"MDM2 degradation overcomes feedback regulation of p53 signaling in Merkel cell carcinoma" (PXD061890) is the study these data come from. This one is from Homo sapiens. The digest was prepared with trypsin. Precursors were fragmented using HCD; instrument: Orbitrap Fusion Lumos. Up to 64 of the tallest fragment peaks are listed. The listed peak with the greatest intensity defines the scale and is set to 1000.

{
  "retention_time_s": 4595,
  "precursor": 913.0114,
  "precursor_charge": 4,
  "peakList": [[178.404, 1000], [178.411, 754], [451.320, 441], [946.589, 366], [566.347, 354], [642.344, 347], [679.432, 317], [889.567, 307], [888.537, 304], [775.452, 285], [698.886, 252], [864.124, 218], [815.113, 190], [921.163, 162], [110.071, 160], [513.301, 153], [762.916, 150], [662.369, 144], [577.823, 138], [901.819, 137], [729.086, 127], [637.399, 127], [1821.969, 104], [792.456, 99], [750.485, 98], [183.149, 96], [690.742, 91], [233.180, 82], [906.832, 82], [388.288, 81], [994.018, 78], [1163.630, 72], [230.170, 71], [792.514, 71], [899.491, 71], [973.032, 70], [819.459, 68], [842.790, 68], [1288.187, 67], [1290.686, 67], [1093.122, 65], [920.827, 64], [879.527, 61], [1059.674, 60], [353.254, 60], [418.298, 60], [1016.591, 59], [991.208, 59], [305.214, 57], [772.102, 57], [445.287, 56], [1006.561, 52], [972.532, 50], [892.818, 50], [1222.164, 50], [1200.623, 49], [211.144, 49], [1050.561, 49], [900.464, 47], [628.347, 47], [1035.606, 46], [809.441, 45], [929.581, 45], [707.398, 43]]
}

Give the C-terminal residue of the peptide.
It is lysine (K).

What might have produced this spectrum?
(tmtpro)-DIEIIHEELQLK(tmtpro)DEEM(ox)IGPIIDK(tmtpro) (99%)

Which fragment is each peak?
110.071 -> imm H | 183.149 -> int. PI-CO | 211.144 -> int. PI | 305.214 -> whole tag | 445.287 -> y(5)^2+ | 451.320 -> y(1) | 513.301 -> b(6)^2+ | 566.347 -> y(2) | 577.823 -> b(7)^2+ | 642.344 -> b(8)^2+ | 662.369 -> b(3) | 679.432 -> y(3) | 690.742 -> b(12)^3+ | 698.886 -> b(9)^2+ | 729.086 -> b(13)^3+ | 762.916 -> b(10)^2+ | 772.102 -> b(14)^3+ | 775.452 -> b(4) | 792.514 -> y(4) | 815.113 -> b(15)^3+ | 819.459 -> b(11)^2+ | 864.124 -> b(16)^3+ | 888.537 -> b(5) | 889.567 -> y(5) | 901.819 -> b(17)^3+ | 920.827 -> b(18)^3+ | 921.163 -> y(18)^3+ | 946.589 -> y(6) | 1006.561 -> y(12)^2+ | 1035.606 -> b(12)^2+ | 1059.674 -> y(7) | 1093.122 -> b(13)^2+ | 1222.164 -> b(15)^2+

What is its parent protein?
Obg-like ATPase 1 (OLA1, Q9NTK5), residues 144 to 166.